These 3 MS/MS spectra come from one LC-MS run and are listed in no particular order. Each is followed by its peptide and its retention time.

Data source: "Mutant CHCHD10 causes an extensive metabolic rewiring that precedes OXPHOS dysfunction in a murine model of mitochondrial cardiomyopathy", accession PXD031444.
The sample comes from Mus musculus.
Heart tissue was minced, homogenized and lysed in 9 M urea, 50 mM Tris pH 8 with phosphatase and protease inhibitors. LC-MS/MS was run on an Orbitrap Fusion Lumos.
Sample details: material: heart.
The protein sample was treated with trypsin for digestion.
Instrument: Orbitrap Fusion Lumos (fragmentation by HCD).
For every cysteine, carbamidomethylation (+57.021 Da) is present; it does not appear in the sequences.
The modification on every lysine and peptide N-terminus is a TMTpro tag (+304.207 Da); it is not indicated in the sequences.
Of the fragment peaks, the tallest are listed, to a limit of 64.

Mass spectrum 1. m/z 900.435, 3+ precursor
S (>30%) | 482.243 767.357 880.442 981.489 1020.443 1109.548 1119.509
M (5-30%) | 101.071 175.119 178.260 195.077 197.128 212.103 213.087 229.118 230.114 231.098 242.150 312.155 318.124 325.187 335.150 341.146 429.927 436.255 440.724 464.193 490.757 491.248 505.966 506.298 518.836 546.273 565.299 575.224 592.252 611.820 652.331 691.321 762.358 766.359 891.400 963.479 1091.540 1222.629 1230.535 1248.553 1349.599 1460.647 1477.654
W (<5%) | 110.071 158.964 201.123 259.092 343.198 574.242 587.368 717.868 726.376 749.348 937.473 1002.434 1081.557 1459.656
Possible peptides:
#1 MESDLTQLQTEVEEAVQECR (prob. 99%)
Labelled peaks:
* 175.119 = y(1)
* 335.150 = y(2)
* 464.193 = y(3)
* 592.252 = y(4)
* 691.321 = y(5)
* 762.358 = y(6)
* 891.400 = y(7)
* 1020.443 = y(8)
* 1119.509 = y(9)
* 1248.553 = y(10)
* 1349.599 = y(11)
* 1477.654 = y(12)
* 436.255 = b(1)
* 565.299 = b(2)
* 652.331 = b(3)
* 767.357 = b(4)
* 880.442 = b(5)
* 981.489 = b(6)
* 1109.548 = b(7)
* 1222.629 = b(8)
* 318.124 = y(2)-NH3
* 574.242 = y(4)-H2O
* 575.224 = y(4)-NH3
* 1002.434 = y(8)-H2O
* 1230.535 = y(10)-H2O
* 1459.656 = y(12)-H2O
* 749.348 = b(4)-H2O
* 963.479 = b(6)-H2O
* 1091.540 = b(7)-H2O
* 1081.557 = a(7)
* 201.123 = int DL-CO
* 212.103 = int TQ-H2O
* 213.087 = int TE-H2O
* 229.118 = int DL
* 230.114 = int TQ
* 231.098 = int TE
* 242.150 = int QL
* 259.092 = int EE
* 325.187 = int LTQ-H2O
* 343.198 = int LTQ
* 101.071 = immonium Q
* 1460.647 = y(12)-H2O M+1
tR = 107.7 min

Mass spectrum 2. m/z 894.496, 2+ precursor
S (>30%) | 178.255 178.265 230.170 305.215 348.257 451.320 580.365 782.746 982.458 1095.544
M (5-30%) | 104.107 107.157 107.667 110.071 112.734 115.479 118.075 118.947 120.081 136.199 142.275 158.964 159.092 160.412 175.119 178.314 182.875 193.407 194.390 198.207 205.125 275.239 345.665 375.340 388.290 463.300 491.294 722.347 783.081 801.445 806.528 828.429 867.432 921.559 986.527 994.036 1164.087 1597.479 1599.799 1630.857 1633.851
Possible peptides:
#1 WNFDDLLEK (prob. 99%)
Labelled peaks:
* 451.320 = y(1)
* 580.365 = y(2)
* 806.528 = y(4)
* 921.559 = y(5)
* 491.294 = b(1)
* 867.432 = b(4)
* 982.458 = b(5)
* 1095.544 = b(6)
* 463.300 = a(1)
* 120.081 = immonium F
* 159.092 = immonium W
* 305.215 = tag ion
tR = 97.0 min

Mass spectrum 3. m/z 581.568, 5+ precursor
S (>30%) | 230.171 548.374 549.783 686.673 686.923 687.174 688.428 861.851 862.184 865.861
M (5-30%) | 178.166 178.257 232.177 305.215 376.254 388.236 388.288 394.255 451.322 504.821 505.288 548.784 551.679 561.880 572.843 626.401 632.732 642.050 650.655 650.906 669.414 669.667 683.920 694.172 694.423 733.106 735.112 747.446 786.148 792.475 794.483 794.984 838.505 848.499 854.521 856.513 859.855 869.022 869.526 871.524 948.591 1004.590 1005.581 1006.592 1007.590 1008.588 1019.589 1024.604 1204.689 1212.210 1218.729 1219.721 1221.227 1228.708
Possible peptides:
#1 AEAKPKDEAAKPK (prob. 99%)
Labelled peaks:
* 451.322 = y(1)
* 548.374 = y(2)
* 561.880 = y(5) 2+
* 626.401 = y(6) 2+
* 683.920 = y(7) 2+
* 948.591 = y(9) 2+
* 632.732 = y(9) 3+
* 376.254 = b(1)
* 504.821 = b(4) 2+
* 551.679 = b(7) 3+
* 642.050 = b(10) 3+
* 786.148 = b(11) 3+
* 1218.729 = b(12)-NH3 2+
* 305.215 = tag ion
tR = 26.4 min